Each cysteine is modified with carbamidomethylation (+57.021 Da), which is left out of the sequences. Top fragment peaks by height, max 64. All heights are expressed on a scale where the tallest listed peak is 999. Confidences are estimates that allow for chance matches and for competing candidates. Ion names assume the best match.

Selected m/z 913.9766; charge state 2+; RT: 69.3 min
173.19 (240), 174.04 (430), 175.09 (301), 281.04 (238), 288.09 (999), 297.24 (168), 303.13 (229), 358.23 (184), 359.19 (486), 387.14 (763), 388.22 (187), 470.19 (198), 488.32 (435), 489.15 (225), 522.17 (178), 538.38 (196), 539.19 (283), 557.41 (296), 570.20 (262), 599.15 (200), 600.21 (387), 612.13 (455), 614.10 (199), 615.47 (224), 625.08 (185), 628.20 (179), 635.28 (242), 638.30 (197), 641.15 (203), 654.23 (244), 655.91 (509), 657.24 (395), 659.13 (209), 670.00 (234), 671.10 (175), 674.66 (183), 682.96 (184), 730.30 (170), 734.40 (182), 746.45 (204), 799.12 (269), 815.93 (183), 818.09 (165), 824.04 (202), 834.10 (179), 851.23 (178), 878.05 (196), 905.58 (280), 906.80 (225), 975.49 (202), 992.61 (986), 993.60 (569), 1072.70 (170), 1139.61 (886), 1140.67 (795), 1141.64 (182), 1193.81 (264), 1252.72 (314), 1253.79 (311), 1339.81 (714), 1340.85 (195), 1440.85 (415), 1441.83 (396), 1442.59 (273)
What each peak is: 174.04 b1, 288.09 b2, 303.13 y2, 359.19 a3, 387.14 b3, 388.22 b3 isotope, 470.19 b4-H2O, 488.32 b4, 657.24 y6, 975.49 y9-NH3, 992.61 y9, 993.60 y9 isotope, 1139.61 y10, 1140.67 y10 isotope, 1252.72 y11, 1253.79 y11 isotope, 1339.81 y12, 1340.85 y12 isotope, 1440.85 y13, 1441.83 y13 isotope
Possible identities:
* [Acetyl]-MNVTSLFSFTSPAVKR (prob. 99%)
Chemical formula: C82H131N21O24S | Calculated monoisotopic mass: 1825.9397 Da | Precursor error: -0.6 ppm | Observed mass: 1825.939 Da

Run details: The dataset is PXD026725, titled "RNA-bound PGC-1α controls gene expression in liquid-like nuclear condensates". The sample was taken from Mus musculus. The study asks how the C-terminal domain of the transcriptional coactivator PGC-1α binds RNA and assembles protein complexes in muscle cells. Recombinant His-tagged PGC-1α CTD was used to pull down interacting proteins from C2C12 myotube nuclear extracts, with or without RNase treatment, against no-bait controls; TMT proteomics was also performed. The digestion used trypsin. Fragment m/z values are accurate only to about 0.5.